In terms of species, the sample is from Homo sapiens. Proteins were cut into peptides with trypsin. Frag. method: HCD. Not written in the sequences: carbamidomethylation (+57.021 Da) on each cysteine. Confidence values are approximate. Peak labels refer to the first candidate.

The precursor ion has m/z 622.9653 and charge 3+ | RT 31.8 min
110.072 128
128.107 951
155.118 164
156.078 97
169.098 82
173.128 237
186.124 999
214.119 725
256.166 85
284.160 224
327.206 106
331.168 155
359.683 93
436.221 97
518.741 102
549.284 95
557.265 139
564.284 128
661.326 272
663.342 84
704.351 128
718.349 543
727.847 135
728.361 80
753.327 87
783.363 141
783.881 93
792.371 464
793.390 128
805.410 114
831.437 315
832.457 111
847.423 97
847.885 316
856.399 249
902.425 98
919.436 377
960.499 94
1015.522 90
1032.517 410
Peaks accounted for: {"436.221": "y4", "564.284": "y6 +GA", "661.326": "y7 +P", "331.168": "y7++", "718.349": "y8 +G", "359.683": "y8++", "831.437": "y9 +L", "727.847": "y14++", "792.371": "y15++ +E", "856.399": "y16++ +Q", "284.160": "b2 +[+42.0106]-LQ", "518.741": "b8++", "783.363": "y15-H2O++", "847.885": "y16-NH3++", "753.327": "b6-NH3", "128.107": "a1", "256.166": "a2", "110.072": "immonium H"}
First choice: [+42.0106]-LQEELDHELGPGASSSR
Posterior probability: 99%
Modifications: acetylation on the N-terminus | Monoisotopic mass: 1865.8755 Da | Error: -0.8 ppm | Explained intensity: 50% | From protein: Steroid 21-hydroxylase (CYP21A2, P08686) | Taxon: Homo sapiens | Precursor neutral mass: 1865.874 Da | Order not shown by the fragments: E4-E8, G12-A13, S14-R17